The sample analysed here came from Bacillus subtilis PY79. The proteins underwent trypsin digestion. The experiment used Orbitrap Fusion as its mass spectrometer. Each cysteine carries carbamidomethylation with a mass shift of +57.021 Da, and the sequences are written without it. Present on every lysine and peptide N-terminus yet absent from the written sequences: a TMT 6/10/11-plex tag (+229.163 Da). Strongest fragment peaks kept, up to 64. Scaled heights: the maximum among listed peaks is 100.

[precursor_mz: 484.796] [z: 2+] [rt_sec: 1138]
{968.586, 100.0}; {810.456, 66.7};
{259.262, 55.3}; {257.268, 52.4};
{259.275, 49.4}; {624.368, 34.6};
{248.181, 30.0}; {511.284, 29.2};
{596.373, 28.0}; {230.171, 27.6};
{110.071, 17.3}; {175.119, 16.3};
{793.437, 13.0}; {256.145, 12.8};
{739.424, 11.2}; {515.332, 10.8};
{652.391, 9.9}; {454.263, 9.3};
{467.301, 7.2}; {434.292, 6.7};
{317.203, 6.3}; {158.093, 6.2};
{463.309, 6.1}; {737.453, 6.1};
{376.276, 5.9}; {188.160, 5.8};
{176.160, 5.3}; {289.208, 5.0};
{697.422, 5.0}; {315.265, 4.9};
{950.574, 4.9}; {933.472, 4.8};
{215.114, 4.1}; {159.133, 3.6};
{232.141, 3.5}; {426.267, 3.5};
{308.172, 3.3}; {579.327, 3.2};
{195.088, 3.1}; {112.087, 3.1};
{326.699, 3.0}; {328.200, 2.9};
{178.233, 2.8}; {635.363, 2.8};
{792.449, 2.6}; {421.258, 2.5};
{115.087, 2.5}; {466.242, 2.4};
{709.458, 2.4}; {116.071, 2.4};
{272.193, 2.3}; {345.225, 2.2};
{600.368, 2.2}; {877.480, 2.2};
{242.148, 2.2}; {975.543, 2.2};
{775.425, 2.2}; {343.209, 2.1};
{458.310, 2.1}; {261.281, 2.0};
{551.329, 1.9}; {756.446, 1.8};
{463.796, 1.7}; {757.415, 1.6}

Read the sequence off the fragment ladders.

The neutral mass of the precursor (m/z 484.796, 2+) is 967.577 Da.

Beginning at water plus a proton (19.018), read the y ions from the C-terminus:
y1 175.119: +156.101 = R
y2 232.141: +57.022 = G
y3 345.225: +113.084 = L/I
y4 458.310: +113.085 = L/I
y5 515.332: +57.022 = G
y6 652.391: +137.059 = H
From the final y ion to the full peptide (MH+): 316.19 = S with the terminal +229.16

Start at 1.007 (a proton) and follow the b series from the N-terminus:
b1 317.203: +316.196 = S with the terminal +229.16
b2 454.263: +137.060 = H
b3 511.284: +57.021 = G
b4 624.368: +113.084 = L/I
b5 737.453: +113.085 = L/I
From the last b ion to the whole peptide (MH+, less water): 213.12 = perhaps G + R, or N + V (order unknown)

The peptide SHGLIGR is the match, with a theoretical mass of 967.577 Da. Note that the steps do not separate L from I.

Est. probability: 99%
Identified fragments:
- 968.586: precursor
- 624.368: b(4)
- 511.284: b(3)
- 596.373: a(4)
- 230.171: intact tag
- 110.071: imm(H)
- 175.119: y(1)
- 515.332: y(5)
- 652.391: y(6)
- 454.263: b(2)
- 317.203: b(1)
- 158.093: y(1)-NH3
- 737.453: b(5)
- 289.208: a(1)
- 215.114: y(2)-NH3
- 232.141: y(2)
- 426.267: a(2)
- 308.172: int. HGL
- 112.087: imm(R-NH3)
- 326.699: y(6)(2+)
- 328.200: y(3)-NH3
- 635.363: y(6)-NH3
- 421.258: int. HGLI
- 709.458: a(5)
- 345.225: y(3)
- 458.310: y(4)